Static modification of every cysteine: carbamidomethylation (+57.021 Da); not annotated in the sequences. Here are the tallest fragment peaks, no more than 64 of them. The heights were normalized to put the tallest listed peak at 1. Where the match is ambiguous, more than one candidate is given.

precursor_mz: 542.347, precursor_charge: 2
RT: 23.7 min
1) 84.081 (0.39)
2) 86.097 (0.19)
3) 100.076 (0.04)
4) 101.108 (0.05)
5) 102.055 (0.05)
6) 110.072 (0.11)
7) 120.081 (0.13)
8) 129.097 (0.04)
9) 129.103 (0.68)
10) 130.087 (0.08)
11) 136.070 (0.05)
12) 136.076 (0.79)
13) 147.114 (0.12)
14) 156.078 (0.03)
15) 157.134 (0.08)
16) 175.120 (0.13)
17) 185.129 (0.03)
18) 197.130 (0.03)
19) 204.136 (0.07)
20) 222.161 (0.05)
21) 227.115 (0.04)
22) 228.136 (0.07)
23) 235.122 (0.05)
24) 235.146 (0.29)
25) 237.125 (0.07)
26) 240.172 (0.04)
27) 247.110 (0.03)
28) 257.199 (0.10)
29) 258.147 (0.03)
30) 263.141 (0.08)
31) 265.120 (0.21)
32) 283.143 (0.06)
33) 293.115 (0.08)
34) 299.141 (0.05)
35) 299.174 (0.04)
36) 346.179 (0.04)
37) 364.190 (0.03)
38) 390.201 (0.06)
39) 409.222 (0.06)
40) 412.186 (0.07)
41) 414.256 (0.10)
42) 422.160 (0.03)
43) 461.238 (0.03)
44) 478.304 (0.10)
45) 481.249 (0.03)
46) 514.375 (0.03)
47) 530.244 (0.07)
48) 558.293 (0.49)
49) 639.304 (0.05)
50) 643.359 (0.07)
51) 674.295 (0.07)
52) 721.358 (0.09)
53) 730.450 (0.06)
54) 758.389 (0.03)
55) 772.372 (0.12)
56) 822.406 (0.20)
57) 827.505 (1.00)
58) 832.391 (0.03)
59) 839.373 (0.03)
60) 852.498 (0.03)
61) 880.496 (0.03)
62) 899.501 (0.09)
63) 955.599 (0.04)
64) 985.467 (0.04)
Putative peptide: KKPSEILLR
Assignment confidence: 0.99
Mods: none
Chemical formula: C49H90N14O13
Explained intensity: 30%
Bonds covered: 5 of 8
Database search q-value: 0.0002
Measured neutral mass: 1082.679 Da
Residues the ladder does not order: S4-E5
Explained peaks:
1) 84.081 (0.39) (imm K-17)
2) 86.097 (0.19) (imm L/I)
3) 100.076 (0.04) (?)
4) 101.108 (0.05) (a1)
5) 102.055 (0.05) (imm E)
6) 110.072 (0.11) (?)
7) 120.081 (0.13) (?)
8) 129.097 (0.04) (?)
9) 129.103 (0.68) (?)
10) 130.087 (0.08) (?)
11) 136.070 (0.05) (?)
12) 136.076 (0.79) (?)
13) 147.114 (0.12) (?)
14) 156.078 (0.03) (?)
15) 157.134 (0.08) (?)
16) 175.120 (0.13) (y1)
17) 185.129 (0.03) (?)
18) 197.130 (0.03) (?)
19) 204.136 (0.07) (?)
20) 222.161 (0.05) (?)
21) 227.115 (0.04) (?)
22) 228.136 (0.07) (?)
23) 235.122 (0.05) (?)
24) 235.146 (0.29) (?)
25) 237.125 (0.07) (?)
26) 240.172 (0.04) (b2-17)
27) 247.110 (0.03) (?)
28) 257.199 (0.10) (b2)
29) 258.147 (0.03) (?)
30) 263.141 (0.08) (?)
31) 265.120 (0.21) (?)
32) 283.143 (0.06) (?)
33) 293.115 (0.08) (?)
34) 299.141 (0.05) (?)
35) 299.174 (0.04) (?)
36) 346.179 (0.04) (?)
37) 364.190 (0.03) (?)
38) 390.201 (0.06) (?)
39) 409.222 (0.06) (?)
40) 412.186 (0.07) (?)
41) 414.256 (0.10) (y7^2+)
42) 422.160 (0.03) (?)
43) 461.238 (0.03) (?)
44) 478.304 (0.10) (y8^2+)
45) 481.249 (0.03) (?)
46) 514.375 (0.03) (y4)
47) 530.244 (0.07) (?)
48) 558.293 (0.49) (?)
49) 639.304 (0.05) (?)
50) 643.359 (0.07) (?)
51) 674.295 (0.07) (?)
52) 721.358 (0.09) (?)
53) 730.450 (0.06) (y6)
54) 758.389 (0.03) (?)
55) 772.372 (0.12) (?)
56) 822.406 (0.20) (?)
57) 827.505 (1.00) (y7)
58) 832.391 (0.03) (?)
59) 839.373 (0.03) (?)
60) 852.498 (0.03) (?)
61) 880.496 (0.03) (?)
62) 899.501 (0.09) (?)
63) 955.599 (0.04) (y8)
64) 985.467 (0.04) (?)

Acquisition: The analysed material came from Prevotella intermedia ATCC 25611 = DSM 20706. Conditions of this sample: strain: ATCC 25611; medium: brain-heart infusion and tryptic soy broth with hemin, vitamin K and cysteine; time: 24 h growth. For digestion, trypsin was used. The mass spectrometer used for acquisition was Orbitrap Fusion Lumos.